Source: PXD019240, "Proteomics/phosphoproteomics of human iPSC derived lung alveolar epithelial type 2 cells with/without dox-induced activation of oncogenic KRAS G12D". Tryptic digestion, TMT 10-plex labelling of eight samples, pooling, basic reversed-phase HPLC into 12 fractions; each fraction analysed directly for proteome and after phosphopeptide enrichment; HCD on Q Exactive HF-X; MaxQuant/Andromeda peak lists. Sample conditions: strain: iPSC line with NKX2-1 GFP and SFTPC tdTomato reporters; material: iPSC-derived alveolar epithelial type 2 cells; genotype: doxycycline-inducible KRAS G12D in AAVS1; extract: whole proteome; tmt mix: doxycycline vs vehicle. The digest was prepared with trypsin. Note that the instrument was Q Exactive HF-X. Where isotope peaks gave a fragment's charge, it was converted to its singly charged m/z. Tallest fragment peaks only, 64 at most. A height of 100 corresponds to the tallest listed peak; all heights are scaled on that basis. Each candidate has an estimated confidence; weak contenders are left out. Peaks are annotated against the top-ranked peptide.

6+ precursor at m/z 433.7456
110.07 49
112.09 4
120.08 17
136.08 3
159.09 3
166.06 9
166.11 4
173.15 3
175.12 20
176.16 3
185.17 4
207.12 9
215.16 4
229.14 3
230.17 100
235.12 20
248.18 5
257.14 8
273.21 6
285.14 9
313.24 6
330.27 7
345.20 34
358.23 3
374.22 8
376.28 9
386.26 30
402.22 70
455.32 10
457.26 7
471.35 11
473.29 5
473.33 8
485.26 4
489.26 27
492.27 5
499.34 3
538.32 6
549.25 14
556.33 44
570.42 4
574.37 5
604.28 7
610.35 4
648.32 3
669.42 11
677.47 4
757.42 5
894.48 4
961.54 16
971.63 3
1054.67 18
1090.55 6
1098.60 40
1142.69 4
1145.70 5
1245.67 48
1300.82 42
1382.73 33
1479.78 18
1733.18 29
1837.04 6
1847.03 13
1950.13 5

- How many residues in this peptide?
  A total of 15 residues.

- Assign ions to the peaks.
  [(175.12, "y1"), (489.26, "y3"), (604.28, "y4"), (961.54, "y5"), (1098.60, "y6"), (1245.67, "y7"), (1382.73, "y8"), (1479.78, "y9"), (1837.04, "y10"), (1950.13, "y11"), (345.20, "b1"), (402.22, "b2"), (549.25, "b3"), (648.32, "b4"), (485.26, "b3-CH4SO"), (1054.67, "b6-CH4SO"), (374.22, "a2"), (207.12, "internal-PH-CO"), (235.12, "internal-PH"), (257.14, "internal-HF-CO"), (285.14, "internal-HF"), (455.32, "internal-K(+229.16)P"), (471.35, "internal-LK(+229.16)"), (473.29, "internal-K(+229.16)D"), (570.42, "internal-VLK(+229.16)"), (610.35, "internal-HK(+229.16)D"), (757.42, "internal-FHK(+229.16)D"), (110.07, "imm. H"), (112.09, "imm. R-NH3"), (120.08, "imm. F"), (159.09, "imm. W"), (230.17, "whole tag")]

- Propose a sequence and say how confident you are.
  (+229.16)-N(+0.98)GM(+15.99)VLK(+229.16)PHFHK(+229.16)DWQR [secure, 99%]

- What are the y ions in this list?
  y1, y3, y4, y5, y6, y7, y8, y9, y10 and y11.

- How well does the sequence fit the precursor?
  The error is -0.2 ppm, given a calculated m/z of 433.7457.

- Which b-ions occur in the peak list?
  b1, b2, b3 and b4.